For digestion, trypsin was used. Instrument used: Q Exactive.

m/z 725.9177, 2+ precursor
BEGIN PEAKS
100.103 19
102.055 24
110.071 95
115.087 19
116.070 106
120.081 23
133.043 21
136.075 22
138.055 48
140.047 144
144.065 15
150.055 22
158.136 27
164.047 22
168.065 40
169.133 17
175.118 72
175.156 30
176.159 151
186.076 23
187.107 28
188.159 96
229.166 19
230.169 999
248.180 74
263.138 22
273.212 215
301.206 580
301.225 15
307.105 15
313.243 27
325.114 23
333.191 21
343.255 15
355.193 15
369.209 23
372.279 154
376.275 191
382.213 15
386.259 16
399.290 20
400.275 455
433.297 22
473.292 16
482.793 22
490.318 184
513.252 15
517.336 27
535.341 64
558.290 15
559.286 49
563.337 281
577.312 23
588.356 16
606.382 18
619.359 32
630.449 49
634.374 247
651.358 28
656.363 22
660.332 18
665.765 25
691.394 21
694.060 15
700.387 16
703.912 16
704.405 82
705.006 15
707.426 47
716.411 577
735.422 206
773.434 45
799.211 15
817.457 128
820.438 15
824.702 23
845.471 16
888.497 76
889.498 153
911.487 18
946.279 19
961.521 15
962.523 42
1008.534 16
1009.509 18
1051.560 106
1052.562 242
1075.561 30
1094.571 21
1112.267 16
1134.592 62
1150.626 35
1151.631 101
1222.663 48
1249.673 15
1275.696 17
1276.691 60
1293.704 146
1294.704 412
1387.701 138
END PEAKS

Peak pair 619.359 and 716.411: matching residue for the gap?
Delta = 97.052; match: proline (P) (residue mass 97.053).

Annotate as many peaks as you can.
y1 +K[TMT6plex] 376.275
y2 +N 490.318
y3 +E 619.359
y4 +P 716.411
y5 +T 817.457
y6 +A 888.497
y7 +Y 1051.560
y8 +V 1150.626
b1 +[TMT6plex]-A 301.206
b2 +V 400.275
b3 +Y 563.337
b4 +A 634.374
b5 +T 735.422
b7 +PE 961.521
b8 +N 1075.561
y2-NH3 473.292
a1 273.212
a2 372.279
a3 535.341
a4 606.382
a5 707.426
int(VY) 263.138
imm(E) 102.055
imm(Y) 136.075
whole tag 230.169

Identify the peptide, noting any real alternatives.
[TMT6plex]-AVYATPENK[TMT6plex]
Confidence in the match: 0.99

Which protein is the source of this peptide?
Large ribosomal subunit protein bL9m (NEMVEDRAFT_v1g243832, A7S9U8), residues 78 to 86.